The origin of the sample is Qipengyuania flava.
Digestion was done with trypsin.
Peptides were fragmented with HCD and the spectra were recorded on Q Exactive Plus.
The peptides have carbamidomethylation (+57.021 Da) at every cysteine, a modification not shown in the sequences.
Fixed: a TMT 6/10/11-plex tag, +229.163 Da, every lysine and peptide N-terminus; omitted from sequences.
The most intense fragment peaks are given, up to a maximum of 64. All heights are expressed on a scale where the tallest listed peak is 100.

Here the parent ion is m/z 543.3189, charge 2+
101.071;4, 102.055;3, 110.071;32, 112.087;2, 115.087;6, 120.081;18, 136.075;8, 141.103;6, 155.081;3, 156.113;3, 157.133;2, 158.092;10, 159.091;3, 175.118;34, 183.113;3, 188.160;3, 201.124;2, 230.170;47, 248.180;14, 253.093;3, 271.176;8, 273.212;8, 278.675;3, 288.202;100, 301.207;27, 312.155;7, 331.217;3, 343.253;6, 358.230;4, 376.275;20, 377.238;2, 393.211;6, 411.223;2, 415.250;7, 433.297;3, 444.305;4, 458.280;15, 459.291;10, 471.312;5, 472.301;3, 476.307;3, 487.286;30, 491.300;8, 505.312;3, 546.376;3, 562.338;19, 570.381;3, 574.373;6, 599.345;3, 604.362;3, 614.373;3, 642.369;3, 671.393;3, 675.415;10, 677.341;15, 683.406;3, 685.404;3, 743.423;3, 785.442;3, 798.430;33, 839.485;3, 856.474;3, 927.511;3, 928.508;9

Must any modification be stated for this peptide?
No, none to report.

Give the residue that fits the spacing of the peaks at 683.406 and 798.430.
Measured gap 115.024 versus residue mass 115.027: a match to aspartate (D).

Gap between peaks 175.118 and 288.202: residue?
The difference is 113.084, which corresponds to leucine or isoleucine (L/I), residue mass 113.084.

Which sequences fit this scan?
- AWPVDLR (99%)

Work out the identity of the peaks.
m/z 112.087: imm R-NH3
m/z 158.092: y(1)-NH3
m/z 159.091: imm W
m/z 175.118: y(1)
m/z 230.170: cleaved tag
m/z 271.176: y(2)-NH3
m/z 273.212: a(1)
m/z 288.202: y(2)
m/z 301.207: b(1)
m/z 312.155: internal PVD
m/z 459.291: a(2)
m/z 487.286: b(2)
m/z 599.345: y(5)
m/z 683.406: b(4)
m/z 798.430: b(5)

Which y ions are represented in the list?
y1, y2 and y5.

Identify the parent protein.
EAL domain-containing protein (D0Y83_12010, A0A5P6NCY7), residues 417 to 423 (shared; other genes: 1).